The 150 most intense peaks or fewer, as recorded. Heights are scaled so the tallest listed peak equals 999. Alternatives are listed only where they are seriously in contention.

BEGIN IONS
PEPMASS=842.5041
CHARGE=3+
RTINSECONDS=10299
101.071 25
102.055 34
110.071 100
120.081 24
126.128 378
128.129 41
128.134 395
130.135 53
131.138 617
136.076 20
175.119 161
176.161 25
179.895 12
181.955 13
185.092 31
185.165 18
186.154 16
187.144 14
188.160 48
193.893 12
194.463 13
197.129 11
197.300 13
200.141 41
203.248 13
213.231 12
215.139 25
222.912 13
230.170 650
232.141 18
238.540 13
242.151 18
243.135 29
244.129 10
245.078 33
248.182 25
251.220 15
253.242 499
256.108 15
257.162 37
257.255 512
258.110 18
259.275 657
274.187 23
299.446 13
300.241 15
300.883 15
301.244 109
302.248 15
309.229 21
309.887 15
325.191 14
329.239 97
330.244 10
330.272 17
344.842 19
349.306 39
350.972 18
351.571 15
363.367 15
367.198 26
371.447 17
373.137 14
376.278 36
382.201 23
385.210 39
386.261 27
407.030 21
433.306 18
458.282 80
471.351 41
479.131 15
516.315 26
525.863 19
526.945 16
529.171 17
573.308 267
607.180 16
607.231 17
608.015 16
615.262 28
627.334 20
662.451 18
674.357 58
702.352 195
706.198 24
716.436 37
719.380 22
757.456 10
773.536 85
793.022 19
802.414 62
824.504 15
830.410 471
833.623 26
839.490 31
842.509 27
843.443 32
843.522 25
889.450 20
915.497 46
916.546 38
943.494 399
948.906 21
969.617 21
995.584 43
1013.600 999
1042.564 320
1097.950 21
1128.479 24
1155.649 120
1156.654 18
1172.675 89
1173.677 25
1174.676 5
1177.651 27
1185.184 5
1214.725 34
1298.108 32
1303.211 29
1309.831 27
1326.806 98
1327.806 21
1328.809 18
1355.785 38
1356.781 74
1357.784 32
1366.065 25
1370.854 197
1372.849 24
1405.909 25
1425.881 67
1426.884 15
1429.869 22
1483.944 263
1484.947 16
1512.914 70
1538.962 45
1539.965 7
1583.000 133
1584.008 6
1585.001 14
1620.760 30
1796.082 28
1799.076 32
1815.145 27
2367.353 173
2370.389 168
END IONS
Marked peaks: 175.119 y1; 274.187 y2; 516.315 y4; 716.436 y6; 916.546 y8; 1013.600 y9; 1370.854 y10; 1483.944 y11; 1583.000 y12; 329.239 b1; 458.282 b2; 573.308 b3; 702.352 b4; 830.410 b5; 943.494 b6; 1042.564 b7; 1155.649 b8; 1512.914 b9; 257.162 y2-NH3; 995.584 y9-H2O; 301.244 a1; 674.357 a4; 802.414 a5; 915.497 a6; 842.509 p 3+; 185.092 int(PS); 215.139 int(IE-CO); 242.151 int(QL); 243.135 int(IE); 245.078 int(ED); 258.110 int(EQ); 373.137 int(DEQ); 385.210 int(PSLS); 471.351 int(LK(+229.16)); 627.334 int(PSLSIE); 101.071 Imm-Q; 102.055 Imm-E; 230.170 whole tag; 126.128 tag reporter; 128.129 tag reporter; 128.134 tag reporter; 130.135 tag reporter; 131.138 tag reporter; 302.248 a1 isotope; 330.244 b1 isotope; 1156.654 b8 isotope; 1484.947 y11 isotope; 1584.008 y12 isotope
Candidates, best first:
1. (+229.16)-VEDEQLVLK(+229.16)PSLSIELVR (very strong, 99%)
Modifications: a TMT 6/10/11-plex tag on the N-terminus and a TMT 6/10/11-plex tag on K9
Formula: C108[13C]8H199N25[15N]2O34
Matched intensity: 61%
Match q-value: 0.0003
Protein: Peptidase S54 rhomboid domain-containing protein (MGAL_10B089601, A0A8B6CKT6)
Organism: Mytilus galloprovincialis
Measured neutral mass: 2524.490 Da
Order taken from the database: S11-L12, S13-I14, E15-L16

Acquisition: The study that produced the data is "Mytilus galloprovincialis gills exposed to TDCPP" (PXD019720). Sample origin: Mytilus galloprovincialis. Conditions of this sample: run type: fraction series; material: gills; mixed conditions: control, solvent control (acetone) and TDCPP 10 µg/L at 7 and 28 days; extract: high pH reversed-phase peptide fraction; fraction: fraction 5. The enzyme used for digestion was trypsin. MS/MS acquired on LTQ Orbitrap Elite.